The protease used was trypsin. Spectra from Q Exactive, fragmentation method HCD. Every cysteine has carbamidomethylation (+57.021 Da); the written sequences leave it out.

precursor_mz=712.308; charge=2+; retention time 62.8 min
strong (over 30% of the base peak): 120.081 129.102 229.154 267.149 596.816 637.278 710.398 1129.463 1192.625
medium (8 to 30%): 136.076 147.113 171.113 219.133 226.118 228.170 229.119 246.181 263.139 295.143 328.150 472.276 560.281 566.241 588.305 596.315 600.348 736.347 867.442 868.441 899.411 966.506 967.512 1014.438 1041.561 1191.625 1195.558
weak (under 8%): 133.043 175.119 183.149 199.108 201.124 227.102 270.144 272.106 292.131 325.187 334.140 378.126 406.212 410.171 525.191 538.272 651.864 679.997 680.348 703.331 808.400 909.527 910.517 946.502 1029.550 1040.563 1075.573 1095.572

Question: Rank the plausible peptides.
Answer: FFDDYVACCVK [confident, 99%]

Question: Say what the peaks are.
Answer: 120.081 [imm(F)], 129.102 [y1-H2O], 133.043 [imm(C(cam))], 136.076 [imm(Y)], 147.113 [y1], 228.170 [y2-H2O], 229.154 [y2-NH3], 246.181 [y2], 267.149 [a2], 295.143 [b2], 406.212 [y3], 410.171 [b3], 566.241 [y4], 637.278 [y5], 736.347 [y6], 899.411 [y7], 1014.438 [y8], 1129.463 [y9]

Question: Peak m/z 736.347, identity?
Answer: The peak at m/z 736.347 is the ion y6, which here means the last 6 residues (VACCVK), charge 1+.